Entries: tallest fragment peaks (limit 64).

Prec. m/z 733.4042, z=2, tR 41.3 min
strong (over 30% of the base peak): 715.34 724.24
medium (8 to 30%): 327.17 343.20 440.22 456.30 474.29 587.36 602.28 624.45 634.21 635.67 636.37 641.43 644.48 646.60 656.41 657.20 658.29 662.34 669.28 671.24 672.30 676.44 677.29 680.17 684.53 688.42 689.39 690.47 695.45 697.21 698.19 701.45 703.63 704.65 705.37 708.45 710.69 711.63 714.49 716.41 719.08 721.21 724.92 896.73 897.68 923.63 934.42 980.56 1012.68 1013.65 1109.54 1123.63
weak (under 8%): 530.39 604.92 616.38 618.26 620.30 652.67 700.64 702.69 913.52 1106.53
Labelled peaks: y3 +PAR (343.20) | y4 +L (456.30) | y6 +SI (656.41) | y9 +PGL (923.63) | y10 +G (980.56) | y11 +E (1109.54) | b7 (697.21) | b11 (1123.63) | b11-17 (1106.53) | a7 or y13^2 (669.28) | precursor-18^2 (724.24)
Best match: QDIEGPGLSILPAR (confident)
Modifications: none; Chemical formula: C64H108N18O21; Precursor mass error: +0.1 ppm; Share of listed intensity explained: 26%; Bonds covered: 7 of 13; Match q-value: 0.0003; Observed mass: 1464.794 Da; Peptide ends: one end was not made by the enzyme

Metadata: Sample conditions: run type: standard; material: synthetic tryptic peptide pool. Note that the data were acquired on Orbitrap Fusion ETD with CID fragmentation. Fragment m/z values are accurate only to about 0.5. These are synthetic peptides, not a digest.